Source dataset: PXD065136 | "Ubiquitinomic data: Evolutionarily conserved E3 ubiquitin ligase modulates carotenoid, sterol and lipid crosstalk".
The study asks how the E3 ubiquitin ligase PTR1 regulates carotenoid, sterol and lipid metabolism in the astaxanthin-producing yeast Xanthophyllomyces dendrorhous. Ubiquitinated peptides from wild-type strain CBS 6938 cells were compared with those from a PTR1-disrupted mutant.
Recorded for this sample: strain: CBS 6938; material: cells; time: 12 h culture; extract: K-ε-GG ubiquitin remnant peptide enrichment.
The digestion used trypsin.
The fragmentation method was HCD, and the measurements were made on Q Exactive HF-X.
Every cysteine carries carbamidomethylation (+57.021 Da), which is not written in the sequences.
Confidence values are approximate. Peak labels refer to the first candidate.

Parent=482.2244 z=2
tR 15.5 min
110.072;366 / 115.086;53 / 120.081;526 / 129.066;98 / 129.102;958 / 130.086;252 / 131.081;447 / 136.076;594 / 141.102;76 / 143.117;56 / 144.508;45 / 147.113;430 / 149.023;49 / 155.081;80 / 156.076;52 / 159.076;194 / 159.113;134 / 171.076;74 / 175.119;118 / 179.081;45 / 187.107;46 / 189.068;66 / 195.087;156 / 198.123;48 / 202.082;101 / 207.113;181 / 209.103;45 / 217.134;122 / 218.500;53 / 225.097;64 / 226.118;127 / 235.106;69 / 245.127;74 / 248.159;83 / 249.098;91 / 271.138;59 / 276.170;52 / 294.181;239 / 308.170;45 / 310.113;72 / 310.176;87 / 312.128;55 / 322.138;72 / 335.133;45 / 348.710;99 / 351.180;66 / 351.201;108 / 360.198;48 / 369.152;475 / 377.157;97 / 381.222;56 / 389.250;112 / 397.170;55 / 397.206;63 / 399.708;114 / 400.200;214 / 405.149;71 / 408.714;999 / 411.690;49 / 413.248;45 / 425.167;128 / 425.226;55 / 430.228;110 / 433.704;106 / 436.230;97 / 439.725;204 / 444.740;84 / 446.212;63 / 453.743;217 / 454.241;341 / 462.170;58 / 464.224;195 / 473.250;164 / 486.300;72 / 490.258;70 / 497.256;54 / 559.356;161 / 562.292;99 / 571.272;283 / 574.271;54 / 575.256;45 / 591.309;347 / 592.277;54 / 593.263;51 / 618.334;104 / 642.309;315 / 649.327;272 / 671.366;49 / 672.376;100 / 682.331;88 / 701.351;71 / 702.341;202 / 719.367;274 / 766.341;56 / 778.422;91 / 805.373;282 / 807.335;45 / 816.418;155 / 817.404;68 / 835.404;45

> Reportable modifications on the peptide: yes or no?
No, nothing to report.

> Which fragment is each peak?
147.113 y1+ +K
310.176 y2+ +Y
397.206 y3+ +S
571.272 y5+ +SS
642.309 y6+ +A
805.373 y7+ +Y
159.076 b2+ +SA
322.138 b3+ +Y
129.102 y1-H2O+
130.086 y1-NH3+
131.081 a2+
425.167 SSSY internal
136.076 imm. Y

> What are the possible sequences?
SAYASSSYK (prob. 99%)

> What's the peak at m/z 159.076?
m/z 159.076 is due to b2+, that is, the first 2 residues (SA), charge 1+.

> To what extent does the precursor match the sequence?
We calculate m/z 482.2245, so the error is -0.3 ppm.